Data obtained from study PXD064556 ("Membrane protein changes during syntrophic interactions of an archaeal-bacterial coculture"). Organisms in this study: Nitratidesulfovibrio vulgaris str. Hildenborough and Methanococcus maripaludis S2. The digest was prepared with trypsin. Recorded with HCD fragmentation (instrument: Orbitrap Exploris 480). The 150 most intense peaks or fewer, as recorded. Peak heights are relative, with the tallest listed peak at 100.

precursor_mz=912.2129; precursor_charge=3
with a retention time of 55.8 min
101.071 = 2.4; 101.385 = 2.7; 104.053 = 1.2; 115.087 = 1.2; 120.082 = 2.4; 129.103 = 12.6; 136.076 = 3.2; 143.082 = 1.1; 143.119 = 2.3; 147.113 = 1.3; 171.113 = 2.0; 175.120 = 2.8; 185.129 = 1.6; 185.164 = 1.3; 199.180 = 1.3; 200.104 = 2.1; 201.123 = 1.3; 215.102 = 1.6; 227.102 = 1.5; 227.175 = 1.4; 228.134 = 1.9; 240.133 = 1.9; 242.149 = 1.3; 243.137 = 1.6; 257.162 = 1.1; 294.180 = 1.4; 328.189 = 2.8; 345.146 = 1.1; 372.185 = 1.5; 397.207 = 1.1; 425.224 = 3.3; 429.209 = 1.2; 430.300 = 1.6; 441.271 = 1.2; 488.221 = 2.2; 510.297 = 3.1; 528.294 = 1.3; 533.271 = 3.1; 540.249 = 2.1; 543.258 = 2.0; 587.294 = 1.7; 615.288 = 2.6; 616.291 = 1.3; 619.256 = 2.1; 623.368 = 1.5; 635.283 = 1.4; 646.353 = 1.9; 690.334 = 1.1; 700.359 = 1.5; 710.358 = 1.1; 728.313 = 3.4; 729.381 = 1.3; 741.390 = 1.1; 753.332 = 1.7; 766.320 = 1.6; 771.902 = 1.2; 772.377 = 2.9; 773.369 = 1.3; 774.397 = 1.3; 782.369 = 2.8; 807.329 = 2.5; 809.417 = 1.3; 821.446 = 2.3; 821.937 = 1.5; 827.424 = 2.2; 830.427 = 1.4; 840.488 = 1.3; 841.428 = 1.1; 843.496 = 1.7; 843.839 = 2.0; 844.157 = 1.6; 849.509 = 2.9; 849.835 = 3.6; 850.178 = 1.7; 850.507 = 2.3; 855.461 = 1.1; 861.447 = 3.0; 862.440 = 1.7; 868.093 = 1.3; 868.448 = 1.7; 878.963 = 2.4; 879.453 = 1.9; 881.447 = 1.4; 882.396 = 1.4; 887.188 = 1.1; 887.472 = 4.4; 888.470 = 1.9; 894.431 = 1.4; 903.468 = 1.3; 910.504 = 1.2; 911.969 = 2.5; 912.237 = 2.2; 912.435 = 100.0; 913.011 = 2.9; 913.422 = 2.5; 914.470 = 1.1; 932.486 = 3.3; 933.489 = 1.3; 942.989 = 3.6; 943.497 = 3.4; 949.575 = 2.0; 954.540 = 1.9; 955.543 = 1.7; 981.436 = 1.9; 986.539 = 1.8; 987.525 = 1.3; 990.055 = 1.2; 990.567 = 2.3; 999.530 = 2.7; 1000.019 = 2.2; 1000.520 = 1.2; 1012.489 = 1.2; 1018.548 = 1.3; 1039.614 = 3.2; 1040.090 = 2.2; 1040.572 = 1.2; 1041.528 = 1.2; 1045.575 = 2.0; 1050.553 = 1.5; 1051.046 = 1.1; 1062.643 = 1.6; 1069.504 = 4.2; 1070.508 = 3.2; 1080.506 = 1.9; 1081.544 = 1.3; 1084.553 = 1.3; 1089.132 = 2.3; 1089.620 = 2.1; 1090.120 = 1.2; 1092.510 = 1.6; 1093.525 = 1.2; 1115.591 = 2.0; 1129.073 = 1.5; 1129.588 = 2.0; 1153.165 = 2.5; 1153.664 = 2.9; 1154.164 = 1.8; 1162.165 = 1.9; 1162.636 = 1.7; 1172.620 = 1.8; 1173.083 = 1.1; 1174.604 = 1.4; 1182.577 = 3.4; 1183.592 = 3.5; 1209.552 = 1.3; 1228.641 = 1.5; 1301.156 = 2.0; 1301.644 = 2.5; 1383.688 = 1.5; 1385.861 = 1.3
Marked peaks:
430.300	y4
143.082	b2 +AA
200.104	b3 +G
372.185	b5 +AT
429.209	b6 +G
615.288	b7 +W
954.540	b18++
990.055	b19++ +A
1039.614	b20++ +V
1089.132	b21++ +V
1153.165	b22++ +Q
171.113	y2-H2O
710.358	b8-H2O
809.417	b9-H2O
115.087	a2
587.294	a7
101.071	imm(Q)
120.082	imm(F)
616.291	b7 13C
1153.664	b22++ 13C
1154.164	b22++ 13C2
Possible identities:
1. AAGATGWIVKPFKPEQLLAVVQKLLG (0.90)
Elemental formula: C130H212N32O32
Precursor mass error: +8.2 ppm
Matched intensity: 10%
Cleavages seen: 10 of 25
Protein match: Chemotaxis protein CheY (cheY-1, Q72BP1)
Residues: 95-120
Organism: Nitratidesulfovibrio vulgaris
Stretches of unproven order: A4-T5, I8-L18, K23-G26